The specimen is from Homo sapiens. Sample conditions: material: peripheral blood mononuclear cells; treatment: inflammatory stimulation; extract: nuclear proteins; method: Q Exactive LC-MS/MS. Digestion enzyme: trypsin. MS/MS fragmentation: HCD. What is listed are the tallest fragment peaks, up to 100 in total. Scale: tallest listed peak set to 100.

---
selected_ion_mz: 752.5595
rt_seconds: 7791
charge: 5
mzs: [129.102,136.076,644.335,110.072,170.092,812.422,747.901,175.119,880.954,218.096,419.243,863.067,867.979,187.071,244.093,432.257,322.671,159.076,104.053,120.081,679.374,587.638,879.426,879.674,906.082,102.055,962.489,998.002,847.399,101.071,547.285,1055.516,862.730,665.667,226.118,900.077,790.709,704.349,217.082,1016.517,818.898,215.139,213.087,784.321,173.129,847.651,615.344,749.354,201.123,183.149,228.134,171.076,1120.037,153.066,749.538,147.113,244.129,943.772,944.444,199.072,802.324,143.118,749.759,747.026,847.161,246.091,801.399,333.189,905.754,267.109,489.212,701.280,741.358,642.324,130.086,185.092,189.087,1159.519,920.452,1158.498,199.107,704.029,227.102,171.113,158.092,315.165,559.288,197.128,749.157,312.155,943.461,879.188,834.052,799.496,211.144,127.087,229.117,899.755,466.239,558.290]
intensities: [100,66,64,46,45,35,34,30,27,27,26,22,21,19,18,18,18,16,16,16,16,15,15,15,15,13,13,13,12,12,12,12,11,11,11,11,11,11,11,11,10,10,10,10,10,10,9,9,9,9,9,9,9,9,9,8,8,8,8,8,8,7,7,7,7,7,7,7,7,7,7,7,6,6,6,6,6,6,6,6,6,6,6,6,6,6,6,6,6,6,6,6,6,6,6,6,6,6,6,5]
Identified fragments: 101.071 = Imm-Q, 102.055 = Imm-E, 104.053 = Imm-M, 110.072 = Imm-H, 136.076 = Imm-Y, 158.092 = y1-NH3, 175.119 = y1, 218.096 = a2, 246.091 = b2, 315.165 = int KDA, 419.243 = y3, 466.239 = b8²⁺, 489.212 = b4, 587.638 = y14³⁺, 615.344 = y10²⁺, 665.667 = y16³⁺, 679.374 = y11²⁺, 747.026 = y18³⁺, 747.901 = y12²⁺, 749.157 = p-NH3⁵⁺, 749.354 = p-NH3⁵⁺ 13C, 790.709 = y19³⁺, 801.399 = y6-NH3, 812.422 = y13²⁺, 862.730 = y21³⁺, 863.067 = y21³⁺ 13C, 880.954 = y14²⁺, 905.754 = y22³⁺, 906.082 = y22³⁺ 13C, 962.489 = y15²⁺, 998.002 = y16²⁺, 1055.516 = y17²⁺, 1120.037 = y18²⁺
Best candidate: NMKDAKDKLESEMEDAYHEHQANLLRQDLMR
Match confidence: near certain
Modifications: none
Calculated mass: 3757.7611 Da
Mass error: +0.0 ppm
Matched intensity: 41%
Taxon: Homo sapiens
Residues whose order the peaks leave open: N1-M2, K3-D4, A5-K8, S11-E12, A22-D28, L29-M30